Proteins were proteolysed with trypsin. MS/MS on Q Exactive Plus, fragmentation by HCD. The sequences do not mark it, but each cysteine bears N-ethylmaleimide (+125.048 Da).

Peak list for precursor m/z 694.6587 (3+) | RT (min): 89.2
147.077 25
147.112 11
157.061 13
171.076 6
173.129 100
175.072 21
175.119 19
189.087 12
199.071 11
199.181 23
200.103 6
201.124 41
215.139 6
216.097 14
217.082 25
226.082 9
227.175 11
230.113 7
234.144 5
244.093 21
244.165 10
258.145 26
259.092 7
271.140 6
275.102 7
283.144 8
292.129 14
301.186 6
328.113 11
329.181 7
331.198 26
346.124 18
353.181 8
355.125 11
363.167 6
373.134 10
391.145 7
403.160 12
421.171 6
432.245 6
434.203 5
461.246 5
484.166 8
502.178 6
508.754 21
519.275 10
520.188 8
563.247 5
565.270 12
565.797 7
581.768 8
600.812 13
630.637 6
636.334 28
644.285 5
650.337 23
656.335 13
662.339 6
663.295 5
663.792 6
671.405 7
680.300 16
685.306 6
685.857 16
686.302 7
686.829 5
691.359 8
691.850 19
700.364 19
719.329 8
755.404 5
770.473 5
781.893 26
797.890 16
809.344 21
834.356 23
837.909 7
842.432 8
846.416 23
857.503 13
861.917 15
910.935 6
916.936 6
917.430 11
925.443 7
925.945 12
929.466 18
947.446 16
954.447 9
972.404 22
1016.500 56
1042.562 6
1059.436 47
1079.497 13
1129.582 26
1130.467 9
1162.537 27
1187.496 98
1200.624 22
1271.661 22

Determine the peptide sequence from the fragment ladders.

The precursor at m/z 694.6587, charge 3+, has a neutral mass of 2080.954 Da.

Take water plus a proton (19.018) as the start and read the y series from the C-terminus:
y1 147.112: +128.094 = K
y2 234.144: +87.032 = S
y3 331.198: +97.054 = P
y4 432.245: +101.047 = T
y5 519.275: +87.030 = S
y6 656.335: +137.060 = H
y7 755.404: +99.069 = V
y8 842.432: +87.028 = S
y9 929.466: +87.034 = S
y10 1016.500: +87.034 = S
y11 1129.582: +113.082 = L/I
y12 1200.624: +71.042 = A
y13 1271.661: +71.037 = A
Subtracting the last y ion from MH+: 810.30 = a stretch of undetermined residues

Reading the b ions from the N-terminus, with a proton (1.007) as the start:
b2 175.072: +174.065 = tentatively S + S
b4 391.145: +216.073 = possibly D + T, or E + S
b5 520.188: +129.043 = E

b 520.188 plus y 1271.661 differs from the neutral mass plus two protons by 291.12 = possibly Q + Y

That gives <174.065><216.073>E<291.12>AALSSSVHSTPSK; these steps do not settle the rest. L = Leu or Ile.

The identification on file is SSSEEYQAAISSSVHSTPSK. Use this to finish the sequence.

SS weighs 174.064, for the gap of 174.065.
SE weighs 216.075, for the gap of 216.073.
YQ weighs 291.122, for the gap of 291.12.
Its calculated mass is 2080.955 Da, and the precursor gives 2080.954.

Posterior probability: 0.99
Peak assignments: a2 (147.077), y1 (147.112), b2-H2O (157.061), b2 (175.072), y2 (234.144), b3-H2O (244.093), int. QAA (271.140), int. SEE-H2O (328.113), y3 (331.198), int. SEE (346.124), int. YQA (363.167), b4-H2O (373.134), b4 (391.145), int. EYQ-H2O (403.160), int. EYQ (421.171), y4 (432.245), int. YQAA (434.203), b5-H2O (502.178), y10++ (508.754), y5 (519.275), b5 (520.188), y12++ (600.812), y13++ (636.334), y6 (656.335), y14-H2O++ (691.359), y14-NH3++ (691.850), y14++ (700.364), y7 (755.404), y15++ (781.893), y16-NH3++ (837.909), y8 (842.432), y16++ (846.416), y17++ (910.935), y9 (929.466), y18++ (954.447), y10 (1016.500), y11 (1129.582), y12 (1200.624), y13 (1271.661)
Likely also present: ILSQLDEETNAR/2 at m/z 694.85, with y1 (175.119), b2 (227.175), y4 (461.246), y6 (719.329), y7 (834.356), y8 (947.446), y10 (1162.537)